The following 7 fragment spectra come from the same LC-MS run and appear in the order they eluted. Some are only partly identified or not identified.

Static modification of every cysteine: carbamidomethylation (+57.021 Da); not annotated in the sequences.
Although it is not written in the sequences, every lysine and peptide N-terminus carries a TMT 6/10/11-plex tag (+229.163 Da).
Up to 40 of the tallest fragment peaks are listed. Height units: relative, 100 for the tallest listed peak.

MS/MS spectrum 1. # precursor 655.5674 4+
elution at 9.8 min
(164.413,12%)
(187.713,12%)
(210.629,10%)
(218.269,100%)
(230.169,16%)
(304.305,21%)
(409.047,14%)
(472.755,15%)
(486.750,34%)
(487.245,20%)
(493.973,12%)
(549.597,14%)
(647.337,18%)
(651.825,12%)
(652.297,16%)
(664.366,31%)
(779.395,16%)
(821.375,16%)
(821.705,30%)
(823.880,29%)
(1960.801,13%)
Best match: not identified

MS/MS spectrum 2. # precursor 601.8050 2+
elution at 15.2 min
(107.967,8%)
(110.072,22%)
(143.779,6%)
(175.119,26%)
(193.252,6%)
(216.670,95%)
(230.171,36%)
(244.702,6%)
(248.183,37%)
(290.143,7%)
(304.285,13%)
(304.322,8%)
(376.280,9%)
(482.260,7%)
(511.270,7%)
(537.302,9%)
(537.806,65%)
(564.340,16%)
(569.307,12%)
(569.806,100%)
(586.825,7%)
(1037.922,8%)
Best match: unidentified

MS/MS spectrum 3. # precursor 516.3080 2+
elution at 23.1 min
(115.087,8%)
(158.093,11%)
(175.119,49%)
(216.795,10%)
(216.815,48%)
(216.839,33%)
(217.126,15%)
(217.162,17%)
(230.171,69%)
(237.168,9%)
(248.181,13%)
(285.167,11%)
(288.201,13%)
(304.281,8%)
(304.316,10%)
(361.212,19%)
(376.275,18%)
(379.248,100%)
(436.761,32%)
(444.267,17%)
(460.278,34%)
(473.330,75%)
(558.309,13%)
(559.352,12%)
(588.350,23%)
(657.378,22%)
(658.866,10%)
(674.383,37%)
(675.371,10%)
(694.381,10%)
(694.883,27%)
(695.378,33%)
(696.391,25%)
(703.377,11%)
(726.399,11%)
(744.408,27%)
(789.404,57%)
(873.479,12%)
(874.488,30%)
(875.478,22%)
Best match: VDNVSIR
Match confidence: highly likely
Cleavages seen: 6 of 6
Protein: Peptide-N(4)-(N-acetyl-beta-glucosaminyl)asparagine amidase (Ngly1, Q5XI55)
Protein positions: 561-567
Peak assignments: 158.093 [y1-NH3], 175.119 [y1], 230.171 [intact tag], 288.201 [y2], 444.267 [b2], 558.309 [b3], 588.350 [y5], 657.378 [b4], 703.377 [y6], 726.399 [b5-H2O], 744.408 [b5]

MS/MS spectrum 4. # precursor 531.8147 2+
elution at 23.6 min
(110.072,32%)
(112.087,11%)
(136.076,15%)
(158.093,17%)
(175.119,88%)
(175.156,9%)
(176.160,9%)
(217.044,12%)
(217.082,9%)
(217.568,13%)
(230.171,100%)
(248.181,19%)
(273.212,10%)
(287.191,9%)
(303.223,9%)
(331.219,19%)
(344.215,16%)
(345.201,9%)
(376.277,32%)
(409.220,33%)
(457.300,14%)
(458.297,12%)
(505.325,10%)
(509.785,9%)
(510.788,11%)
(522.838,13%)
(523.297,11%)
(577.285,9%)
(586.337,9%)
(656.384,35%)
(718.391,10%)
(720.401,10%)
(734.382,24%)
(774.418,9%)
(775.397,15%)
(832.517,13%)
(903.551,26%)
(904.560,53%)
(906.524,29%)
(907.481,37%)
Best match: not identified

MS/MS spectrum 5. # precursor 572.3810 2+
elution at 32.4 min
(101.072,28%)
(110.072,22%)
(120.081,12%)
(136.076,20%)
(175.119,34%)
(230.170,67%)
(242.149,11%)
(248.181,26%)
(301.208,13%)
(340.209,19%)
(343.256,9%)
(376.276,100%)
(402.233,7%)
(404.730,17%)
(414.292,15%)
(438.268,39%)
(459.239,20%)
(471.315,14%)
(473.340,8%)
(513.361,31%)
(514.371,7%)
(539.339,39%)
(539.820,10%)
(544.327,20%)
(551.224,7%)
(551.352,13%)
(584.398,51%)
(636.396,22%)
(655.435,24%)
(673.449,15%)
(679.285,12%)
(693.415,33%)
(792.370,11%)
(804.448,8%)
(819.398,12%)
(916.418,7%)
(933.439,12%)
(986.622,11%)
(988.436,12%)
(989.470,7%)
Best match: AGLIPSK
Match confidence: less likely
Not ruled out: AAVPSIK, less likely
Peak assignments for the first candidate: 230.170 [intact tag], 301.208 [b1], 376.276 [y1], 471.315 [b3], 584.398 [b4], 655.435 [y4-H2O], 673.449 [y4]
Looks chimeric with: AHIQELLQCSER, 3+, precursor 571.64. Ions: 175.119 [y1], 438.268 [b2], 551.224 [y4], 551.352 [b3], 679.285 [y5], 792.370 [y6]

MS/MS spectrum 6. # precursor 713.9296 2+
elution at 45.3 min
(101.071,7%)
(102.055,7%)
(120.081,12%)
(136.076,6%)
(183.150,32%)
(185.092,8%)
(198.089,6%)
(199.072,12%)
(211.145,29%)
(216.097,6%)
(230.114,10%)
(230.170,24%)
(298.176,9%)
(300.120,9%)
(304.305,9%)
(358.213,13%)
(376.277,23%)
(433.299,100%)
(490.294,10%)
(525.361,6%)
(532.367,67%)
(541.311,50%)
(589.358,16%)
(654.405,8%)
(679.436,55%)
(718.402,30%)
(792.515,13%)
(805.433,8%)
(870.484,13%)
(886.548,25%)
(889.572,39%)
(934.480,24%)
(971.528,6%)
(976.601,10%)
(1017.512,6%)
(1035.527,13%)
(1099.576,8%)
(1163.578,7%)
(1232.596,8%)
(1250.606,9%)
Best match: LTLLTDPPTAR
Match confidence: less likely
Peak assignments: 230.170 [intact tag], 541.311 [y5], 870.484 [y8], 886.548 [b6]

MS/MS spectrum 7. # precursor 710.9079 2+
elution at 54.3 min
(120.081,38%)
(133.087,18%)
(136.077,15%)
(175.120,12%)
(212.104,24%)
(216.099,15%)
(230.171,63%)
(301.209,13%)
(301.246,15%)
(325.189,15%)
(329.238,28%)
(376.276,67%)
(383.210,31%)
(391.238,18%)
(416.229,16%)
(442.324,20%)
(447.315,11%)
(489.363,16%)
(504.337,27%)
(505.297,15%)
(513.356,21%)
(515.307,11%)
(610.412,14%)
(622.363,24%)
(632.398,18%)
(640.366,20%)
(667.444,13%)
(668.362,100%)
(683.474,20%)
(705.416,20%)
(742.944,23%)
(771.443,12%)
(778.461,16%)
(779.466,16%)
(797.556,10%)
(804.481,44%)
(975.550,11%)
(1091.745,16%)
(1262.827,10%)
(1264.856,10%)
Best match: unidentified

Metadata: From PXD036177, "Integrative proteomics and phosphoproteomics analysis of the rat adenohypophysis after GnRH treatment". The biological material was derived from Rattus norvegicus. The proteins had been digested by trypsin. Tandem mass spectra were obtained on Q Exactive HF by means of HCD fragmentation.